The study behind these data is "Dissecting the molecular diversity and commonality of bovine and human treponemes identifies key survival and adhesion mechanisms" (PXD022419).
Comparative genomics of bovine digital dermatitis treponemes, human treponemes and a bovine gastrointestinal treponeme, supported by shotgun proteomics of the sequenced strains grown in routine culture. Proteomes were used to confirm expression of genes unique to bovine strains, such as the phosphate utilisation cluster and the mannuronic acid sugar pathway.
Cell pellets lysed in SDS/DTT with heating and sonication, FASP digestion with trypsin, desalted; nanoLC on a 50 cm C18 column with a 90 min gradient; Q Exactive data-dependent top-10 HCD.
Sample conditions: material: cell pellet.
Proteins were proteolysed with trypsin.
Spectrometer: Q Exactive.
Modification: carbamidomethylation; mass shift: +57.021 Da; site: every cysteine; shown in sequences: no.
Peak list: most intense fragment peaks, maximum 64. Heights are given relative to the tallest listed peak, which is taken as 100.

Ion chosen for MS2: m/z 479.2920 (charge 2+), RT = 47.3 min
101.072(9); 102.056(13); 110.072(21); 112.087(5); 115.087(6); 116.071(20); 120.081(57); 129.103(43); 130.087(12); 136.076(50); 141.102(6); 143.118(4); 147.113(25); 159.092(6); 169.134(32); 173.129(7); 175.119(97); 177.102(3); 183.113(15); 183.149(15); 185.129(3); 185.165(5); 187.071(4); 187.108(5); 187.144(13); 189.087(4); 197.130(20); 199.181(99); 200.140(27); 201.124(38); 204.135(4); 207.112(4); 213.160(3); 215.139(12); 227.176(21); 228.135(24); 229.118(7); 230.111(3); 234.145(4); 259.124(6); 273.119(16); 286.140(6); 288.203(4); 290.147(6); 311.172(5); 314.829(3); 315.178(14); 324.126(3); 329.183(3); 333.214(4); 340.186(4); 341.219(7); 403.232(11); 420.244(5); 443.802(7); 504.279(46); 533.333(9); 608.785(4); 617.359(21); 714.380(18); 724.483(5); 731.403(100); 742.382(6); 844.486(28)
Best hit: LLNITIDR
Confidence: near certain
Not ruled out: nothing close
PTMs: none
Formula: C42H76N12O13
Theoretical neutral mass: 956.5655 Da
Matched intensity: 58%
Bond coverage: 7 of 7
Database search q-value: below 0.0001
Protein match: Uncharacterized protein (HMPREF9195_01001, A0AA87TF74)
Location: 1113-1120
Precursor neutral mass: 956.569 Da
Order not shown by the fragments: none
Peak identities:
101.072(9) = ?; 102.056(13) = ?; 110.072(21) = ?; 112.087(5) = imm. R-NH3; 115.087(6) = ?; 116.071(20) = ?; 120.081(57) = ?; 129.103(43) = ?; 130.087(12) = ?; 136.076(50) = ?; 141.102(6) = ?; 143.118(4) = ?; 147.113(25) = ?; 159.092(6) = ?; 169.134(32) = ?; 173.129(7) = ?; 175.119(97) = y_1; 177.102(3) = ?; 183.113(15) = ?; 183.149(15) = ?; 185.129(3) = ?; 185.165(5) = ?; 187.071(4) = ?; 187.108(5) = ?; 187.144(13) = IT-CO internal; 189.087(4) = ?; 197.130(20) = IT-H2O internal; 199.181(99) = a_2; 200.140(27) = LN-CO internal; 201.124(38) = ID-CO internal; 204.135(4) = ?; 207.112(4) = ?; 213.160(3) = ?; 215.139(12) = IT internal; 227.176(21) = b_2; 228.135(24) = LN internal; 229.118(7) = ID internal; 230.111(3) = ?; 234.145(4) = ?; 259.124(6) = ?; 273.119(16) = y_2-NH3; 286.140(6) = ?; 288.203(4) = ?; 290.147(6) = y_2; 311.172(5) = NIT-H2O internal; 314.829(3) = ?; 315.178(14) = ?; 324.126(3) = ?; 329.183(3) = NIT internal; 333.214(4) = ?; 340.186(4) = ?; 341.219(7) = b_3; 403.232(11) = y_3; 420.244(5) = ?; 443.802(7) = ?; 504.279(46) = y_4; 533.333(9) = ?; 608.785(4) = ?; 617.359(21) = y_5; 714.380(18) = y_6-NH3; 724.483(5) = ?; 731.403(100) = y_6; 742.382(6) = ?; 844.486(28) = y_7